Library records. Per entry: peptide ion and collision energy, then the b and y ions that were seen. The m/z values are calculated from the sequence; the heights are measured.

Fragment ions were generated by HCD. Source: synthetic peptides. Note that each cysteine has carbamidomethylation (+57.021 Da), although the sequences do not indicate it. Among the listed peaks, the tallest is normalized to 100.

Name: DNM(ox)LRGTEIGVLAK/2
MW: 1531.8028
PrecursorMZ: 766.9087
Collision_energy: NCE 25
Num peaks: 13
147.113 56 y1
218.150 41 y2
331.234 36 y3
487.324 8 y5
552.261 28 b10++
600.408 9 y6
601.795 32 b11++
658.337 10 b12++
709.395 100 y13++
933.409 12 b8
1103.515 22 b10
1202.583 53 b11
1315.667 25 b12

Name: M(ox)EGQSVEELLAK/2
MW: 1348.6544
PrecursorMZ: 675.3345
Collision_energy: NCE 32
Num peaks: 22
147.113 35 y1
218.150 71 y2
277.085 100 b2
331.234 50 y3
334.107 44 b3
401.239 1 y7++
444.318 36 y4
462.165 21 b4
508.785 1 y9++
549.197 6 b5
573.361 28 y5
648.266 3 b6
702.403 57 y6
777.308 2 b7
801.472 34 y7
888.504 70 y8
906.351 5 b8
1016.562 13 y9
1019.435 3 b9
1073.584 58 y10
1132.519 1 b10
1202.626 10 y11

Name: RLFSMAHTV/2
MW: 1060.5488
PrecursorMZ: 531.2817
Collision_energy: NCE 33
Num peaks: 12
110.071 63 immonium H
118.086 5 y1
219.134 13 y2
353.689 2 b6++
356.193 5 y3
417.261 1 b3
422.218 23 b7++
472.742 33 b8++
504.293 4 b4
635.333 15 b5
706.370 100 b6
843.429 13 b7

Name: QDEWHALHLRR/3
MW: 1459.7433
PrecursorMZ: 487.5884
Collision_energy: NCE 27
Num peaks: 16
166.114 1 y2++
175.119 27 y1
244.093 8 b2
291.185 8 y4++
331.220 3 y2
347.727 17 y5++
373.135 5 b3
383.246 66 y6++
444.304 2 y3
451.775 100 y7++
544.815 50 y8++
581.363 2 y4
609.336 60 y9++
643.823 5 b10++
666.850 55 y10++
694.447 2 y5

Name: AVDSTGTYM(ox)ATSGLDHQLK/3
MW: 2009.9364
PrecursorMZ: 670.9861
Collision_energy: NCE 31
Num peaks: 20
147.113 46 y1
171.113 100 b2
260.197 15 y2
286.140 43 b3
373.172 9 b4
388.255 12 y3
525.314 37 y4
608.803 13 y11++
640.341 18 y5
690.335 18 y12++
740.859 13 y13++
769.369 58 y14++
810.447 17 y7
819.893 41 y15++
863.409 37 y16++
897.479 47 y8
920.923 90 y17++
998.527 37 y9
1069.564 52 y10
1216.599 18 y11

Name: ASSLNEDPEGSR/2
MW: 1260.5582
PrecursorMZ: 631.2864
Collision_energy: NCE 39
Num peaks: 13
159.076 3 b2
175.119 6 y1
246.108 3 b3
262.151 1 y2
319.172 15 y3
448.215 2 y4
545.268 100 y5
602.278 1 b6
660.295 8 y6
789.337 7 y7
903.380 15 y8
1016.464 3 y9
1103.496 2 y10

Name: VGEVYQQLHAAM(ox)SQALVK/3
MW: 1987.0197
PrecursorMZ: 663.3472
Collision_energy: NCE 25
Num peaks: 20
147.113 2 y1
157.097 14 b2
246.181 2 y2
286.140 35 b3
385.208 10 b4
430.302 1 y4
536.284 5 y10++
548.271 1 b5
592.826 7 y11++
645.393 1 y6
656.856 10 y12++
720.885 22 y13++
802.417 100 y14++
815.388 2 b15++
851.951 50 y15++
863.466 2 y8
916.472 23 y16++
934.503 2 y9
944.983 84 y17++
1071.562 2 y10

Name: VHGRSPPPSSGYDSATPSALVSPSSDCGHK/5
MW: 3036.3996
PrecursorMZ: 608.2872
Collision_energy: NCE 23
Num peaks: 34
147.113 3 y1
237.135 7 b2
251.116 2 y4++
366.201 5 b7++
444.187 17 y8++
446.546 3 b13+++
458.243 4 b9++
475.557 10 b14+++
481.230 87 y14+++
487.703 8 y9++
499.236 5 b15+++
501.224 4 y4
514.912 17 y15+++
530.270 12 b11++
532.918 22 b16+++
537.238 3 y10++
565.269 2 b17+++
593.780 6 y11++
594.280 10 b18+++
611.802 9 b12++
616.251 3 y5
629.298 10 y12++
669.315 20 b13++
672.814 10 y13++
712.831 29 b14++
721.341 100 y14++
748.350 47 b15++
750.038 4 b23+++
771.865 16 y15++
798.874 34 b16++
850.899 3 y17++
887.368 11 y8
974.400 12 y9
1073.468 3 y10

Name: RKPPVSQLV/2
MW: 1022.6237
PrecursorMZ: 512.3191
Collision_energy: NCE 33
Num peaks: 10
118.086 41 y1
231.170 71 y2
285.203 39 b2
397.238 71 b7++
453.780 73 b8++
578.377 74 b5
665.409 36 b6
739.435 18 y7
793.468 100 b7
906.552 22 b8

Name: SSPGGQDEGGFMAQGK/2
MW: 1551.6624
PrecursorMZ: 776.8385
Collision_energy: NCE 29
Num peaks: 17
147.113 3 y1
175.071 1 b2
204.134 7 y2
332.193 7 y3
403.230 6 y4
534.270 4 y5
612.769 1 y12++
689.806 100 y14++
733.322 3 y15++
738.360 2 y7
795.382 9 y8
924.424 6 y9
1039.451 9 y10
1167.510 2 y11
1224.531 3 y12
1281.553 6 y13
1378.606 2 y14

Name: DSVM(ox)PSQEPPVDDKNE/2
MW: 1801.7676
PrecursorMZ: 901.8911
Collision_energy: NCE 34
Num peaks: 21
148.060 1 y1
203.066 9 b2
262.103 6 y2
302.135 33 b3
390.198 8 y3
449.170 18 b4
457.217 2 y8++
505.225 9 y4
546.223 1 b5
620.252 11 y5
677.810 4 y12++
719.321 3 y6
751.327 1 y13++
761.313 1 b7
816.373 13 y7
890.356 3 b8
913.426 100 y8
1042.469 3 y9
1170.527 1 y10
1257.559 2 y11
1354.612 10 y12